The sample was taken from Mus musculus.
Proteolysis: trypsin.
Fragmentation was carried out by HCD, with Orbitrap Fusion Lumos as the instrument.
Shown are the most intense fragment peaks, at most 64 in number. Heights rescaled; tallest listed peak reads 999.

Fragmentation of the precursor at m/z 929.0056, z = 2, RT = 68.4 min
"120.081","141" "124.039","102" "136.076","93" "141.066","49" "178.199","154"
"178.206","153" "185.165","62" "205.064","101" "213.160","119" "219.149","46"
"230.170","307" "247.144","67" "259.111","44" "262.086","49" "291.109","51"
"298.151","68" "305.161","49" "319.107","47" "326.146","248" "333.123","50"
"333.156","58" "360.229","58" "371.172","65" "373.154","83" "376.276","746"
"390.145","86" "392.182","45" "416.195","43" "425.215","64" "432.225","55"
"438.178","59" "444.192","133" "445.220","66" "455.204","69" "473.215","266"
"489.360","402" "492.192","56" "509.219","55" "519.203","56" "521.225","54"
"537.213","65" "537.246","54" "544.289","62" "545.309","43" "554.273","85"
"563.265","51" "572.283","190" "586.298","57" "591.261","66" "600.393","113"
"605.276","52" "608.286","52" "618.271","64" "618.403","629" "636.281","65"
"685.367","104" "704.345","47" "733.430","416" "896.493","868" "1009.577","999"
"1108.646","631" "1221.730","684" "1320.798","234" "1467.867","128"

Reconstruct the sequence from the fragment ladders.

Neutral precursor mass: 1855.997 Da, from m/z 929.0056 at charge 2+.

The y ladder begins at 19.018 (water plus a proton) and is read from the C-terminus:
y1 376.276: +357.258 = K(+229.16)
y2 489.360: +113.084 = L/I
y3 618.403: +129.043 = E
y4 733.430: +115.027 = D
y5 896.493: +163.063 = Y
y6 1009.577: +113.084 = L/I
y7 1108.646: +99.069 = V
y8 1221.730: +113.084 = L/I
y9 1320.798: +99.068 = V
y10 1467.867: +147.069 = F
Step from the final y ion to the whole peptide (MH+): 389.14 = an unresolved gap

b fragments, read from the N-terminus, starting with one proton (1.007):
b2 205.064: +204.057 = a gap that fits G + M(+15.99) (order open)
b3 262.086: +57.022 = G
b4 319.107: +57.021 = G
b5 390.145: +71.038 = A
b6 537.213: +147.068 = F
b7 636.281: +99.068 = V

That gives <gap 204.057>GGAFVLVLYDELK[+229.1629]; these steps do not settle the rest. I and L are not distinguished.

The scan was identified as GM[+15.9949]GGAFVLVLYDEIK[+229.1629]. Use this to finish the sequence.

GM[+15.9949] weighs 204.057, for the gap of 204.057.
Whole peptide: calculated 1855.996 Da, measured 1855.997.

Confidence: almost certain
Fragment annotation:
120.081 → immonium F
136.076 → immonium Y
141.066 → b(2)-CH4SO
185.165 → int VL-CO
205.064 → b(2)
213.160 → int VL
219.149 → int FV-CO
230.170 → tag ion
247.144 → int FV
262.086 → b(3)
319.107 → b(4)
326.146 → b(5)-CH4SO
333.123 → int M[+15.9949]GGA
333.156 → int GGAF
360.229 → int FVL
376.276 → y(1)
390.145 → b(5)
392.182 → int LYD
473.215 → b(6)-CH4SO
489.360 → y(2)
509.219 → a(6)
519.203 → b(6)-H2O
521.225 → int LYDE
537.213 → b(6)
572.283 → b(7)-CH4SO
600.393 → y(3)-H2O
608.286 → a(7)
618.271 → b(7)-H2O
618.403 → y(3)
636.281 → b(7)
685.367 → b(8)-CH4SO
733.430 → y(4)
896.493 → y(5)
1009.577 → y(6)
1108.646 → y(7)
1221.730 → y(8)
1320.798 → y(9)
1467.867 → y(10)